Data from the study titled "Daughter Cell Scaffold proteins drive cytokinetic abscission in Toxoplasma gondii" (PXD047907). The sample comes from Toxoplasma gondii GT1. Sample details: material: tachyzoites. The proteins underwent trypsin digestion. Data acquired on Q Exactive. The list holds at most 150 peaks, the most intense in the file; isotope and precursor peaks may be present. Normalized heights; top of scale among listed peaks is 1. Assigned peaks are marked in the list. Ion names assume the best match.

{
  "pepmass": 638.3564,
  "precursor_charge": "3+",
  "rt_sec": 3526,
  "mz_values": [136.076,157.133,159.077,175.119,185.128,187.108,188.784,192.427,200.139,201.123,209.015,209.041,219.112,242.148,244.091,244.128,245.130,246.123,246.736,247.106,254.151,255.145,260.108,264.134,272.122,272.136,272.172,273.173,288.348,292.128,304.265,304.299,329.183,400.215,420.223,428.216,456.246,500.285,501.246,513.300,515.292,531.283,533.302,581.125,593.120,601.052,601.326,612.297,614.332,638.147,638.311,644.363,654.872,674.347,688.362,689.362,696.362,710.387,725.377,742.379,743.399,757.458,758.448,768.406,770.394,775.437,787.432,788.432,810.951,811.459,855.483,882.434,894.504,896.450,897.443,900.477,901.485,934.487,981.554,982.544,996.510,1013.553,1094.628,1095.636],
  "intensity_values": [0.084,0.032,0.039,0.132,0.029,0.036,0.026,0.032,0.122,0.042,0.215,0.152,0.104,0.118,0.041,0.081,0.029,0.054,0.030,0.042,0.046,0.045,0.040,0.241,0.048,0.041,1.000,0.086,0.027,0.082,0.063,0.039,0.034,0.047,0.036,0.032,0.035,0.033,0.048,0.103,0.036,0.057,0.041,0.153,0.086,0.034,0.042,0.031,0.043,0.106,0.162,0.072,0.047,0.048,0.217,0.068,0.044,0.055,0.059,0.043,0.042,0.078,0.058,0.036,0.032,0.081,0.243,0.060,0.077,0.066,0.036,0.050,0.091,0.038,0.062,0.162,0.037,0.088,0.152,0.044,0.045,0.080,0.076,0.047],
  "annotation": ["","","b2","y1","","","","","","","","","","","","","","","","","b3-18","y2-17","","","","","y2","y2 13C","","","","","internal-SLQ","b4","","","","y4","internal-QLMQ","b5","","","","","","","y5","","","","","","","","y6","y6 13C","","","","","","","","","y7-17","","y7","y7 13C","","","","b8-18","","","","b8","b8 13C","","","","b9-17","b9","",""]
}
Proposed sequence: ASLQLMQQLLVSTLDPR, probability 0.99
Mass error: +1.1 ppm
Explained intensity: 39%
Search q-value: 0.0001
Taxon: Toxoplasma gondii
Observed mass: 1912.047 Da